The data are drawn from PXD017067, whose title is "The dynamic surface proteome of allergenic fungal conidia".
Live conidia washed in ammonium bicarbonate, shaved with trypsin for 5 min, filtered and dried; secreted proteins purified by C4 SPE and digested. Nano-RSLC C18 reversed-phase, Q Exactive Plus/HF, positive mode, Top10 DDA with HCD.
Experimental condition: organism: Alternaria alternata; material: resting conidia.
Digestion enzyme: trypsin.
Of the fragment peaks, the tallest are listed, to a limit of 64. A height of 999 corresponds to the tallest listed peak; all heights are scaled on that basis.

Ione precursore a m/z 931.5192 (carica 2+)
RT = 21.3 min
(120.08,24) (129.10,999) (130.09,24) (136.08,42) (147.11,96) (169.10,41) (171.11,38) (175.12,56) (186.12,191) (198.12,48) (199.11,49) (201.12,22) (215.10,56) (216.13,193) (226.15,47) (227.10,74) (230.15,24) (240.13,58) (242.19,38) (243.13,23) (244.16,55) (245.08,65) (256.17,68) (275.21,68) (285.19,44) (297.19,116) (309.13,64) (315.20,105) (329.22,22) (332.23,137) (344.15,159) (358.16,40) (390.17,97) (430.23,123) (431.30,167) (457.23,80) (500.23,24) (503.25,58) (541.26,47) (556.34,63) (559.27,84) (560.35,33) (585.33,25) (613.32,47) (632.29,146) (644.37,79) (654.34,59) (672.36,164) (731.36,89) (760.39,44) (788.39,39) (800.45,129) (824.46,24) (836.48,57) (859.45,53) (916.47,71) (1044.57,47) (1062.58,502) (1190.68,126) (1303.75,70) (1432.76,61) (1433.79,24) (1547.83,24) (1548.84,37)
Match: SKVDELKPEYLEVGKK - confident
Mods: none | Calculated mass: 1861.0197 Da | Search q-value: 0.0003 | From protein: Guanine nucleotide-binding protein subunit beta-like protein (AA0117_g9252, A0A177DM67) | Position in protein: 265-280
Peak labels:
mz,ion
147.11,y(1)
275.21,y(2)
332.23,y(3)
431.30,y(4)
560.35,y(5)
836.48,y(7)
1062.58,y(9)
1190.68,y(10)
1547.83,y(13)
216.13,b(2)
315.20,b(3)
430.23,b(4)
559.27,b(5)
672.36,b(6)
800.45,b(7)
129.10,y(1)-H2O
130.09,y(1)-NH3
1044.57,y(9)-H2O
198.12,b(2)-H2O
199.11,b(2)-NH3
297.19,b(3)-H2O
541.26,b(5)-H2O
654.34,b(6)-H2O
644.37,a(6)
186.12,int(GK)
215.10,int(VD)
226.15,int(KP)
227.10,int(PE)
242.19,int(LK)
243.13,int(EL)
245.08,int(DE)
285.19,int(VGK)
344.15,int(VDE)
358.16,int(DEL)
390.17,int(PEY)
457.23,int(VDEL)
503.25,int(PEYL)
632.29,int(PEYLE)
731.36,int(PEYLEV)
136.08,imm(Y)
1548.84,y(13) M+1